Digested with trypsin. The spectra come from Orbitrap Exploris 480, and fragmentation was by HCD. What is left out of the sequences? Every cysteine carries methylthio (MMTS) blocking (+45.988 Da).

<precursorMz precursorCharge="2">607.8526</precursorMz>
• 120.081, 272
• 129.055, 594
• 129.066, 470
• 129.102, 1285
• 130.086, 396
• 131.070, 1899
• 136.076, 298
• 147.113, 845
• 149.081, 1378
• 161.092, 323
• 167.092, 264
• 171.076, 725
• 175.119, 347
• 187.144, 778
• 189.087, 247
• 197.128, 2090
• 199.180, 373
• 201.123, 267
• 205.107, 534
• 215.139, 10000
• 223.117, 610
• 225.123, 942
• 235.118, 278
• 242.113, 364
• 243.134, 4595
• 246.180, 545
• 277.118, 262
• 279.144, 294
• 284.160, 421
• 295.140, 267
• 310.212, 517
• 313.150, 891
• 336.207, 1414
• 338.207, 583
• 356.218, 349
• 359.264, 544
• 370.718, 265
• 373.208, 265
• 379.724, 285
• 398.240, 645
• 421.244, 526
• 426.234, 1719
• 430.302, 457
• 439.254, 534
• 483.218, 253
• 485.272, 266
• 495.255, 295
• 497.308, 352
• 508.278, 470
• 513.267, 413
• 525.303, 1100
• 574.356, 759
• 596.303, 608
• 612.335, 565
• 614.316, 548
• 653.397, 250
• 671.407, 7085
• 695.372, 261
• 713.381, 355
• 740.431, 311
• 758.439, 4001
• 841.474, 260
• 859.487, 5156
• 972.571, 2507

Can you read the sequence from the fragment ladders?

Neutral mass 1213.691 Da (precursor m/z 607.8526, 2+).

The y ions, taken from the C-terminus, build up from water plus a proton (19.018):
y1 147.113: +128.095 = K
y2 246.180: +99.067 = V
y3 359.264: +113.084 = L/I
y4 430.302: +71.038 = A
y6 574.356: +144.054 = a gap that could be G + S
y7 671.407: +97.051 = P
y8 758.439: +87.032 = S
y9 859.487: +101.048 = T
y10 972.571: +113.084 = L/I
From the last y ion to the whole peptide (MH+): 242.13 = a gap that could be E + L/I, or K + N

b series from the N-terminal end, starting value H+ (1.007):
b2 243.134: +242.127 = a gap that could be E + L/I, or K + N
b3 356.218: +113.084 = L/I

Result: {242.127}LTSP{144.054}ALVK, incomplete where a mass is shown. Mass does not tell L from I, so L stands for either.

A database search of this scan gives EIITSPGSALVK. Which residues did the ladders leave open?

242.127 = EI (calculated 242.127)
144.054 = GS (calculated 144.053)
Whole peptide: calculated 1213.692 Da, measured 1213.691.

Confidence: near certain, 99%
Labelled peaks:
y1-H2O+	129.102
y1-NH3+	130.086
y1+	147.113
int. TS-CO	161.092
int. TS-H2O	171.076
int. TS	189.087
a2+	215.139
b2-H2O+	225.123
int. SPG	242.113
b2+	243.134
y2+	246.180
int. PGSA	313.150
y7++	336.207
b3-H2O+	338.207
b3+	356.218
y3+	359.264
y8-H2O++	370.718
y8++	379.724
y9-H2O++	421.244
int. PGSAL	426.234
y4+	430.302
b4-H2O+	439.254
int. PGSALV	525.303
y6+	574.356
y7-H2O+	653.397
y7+	671.407
y8-H2O+	740.431
y8+	758.439
y9-H2O+	841.474
y9+	859.487
y10+	972.571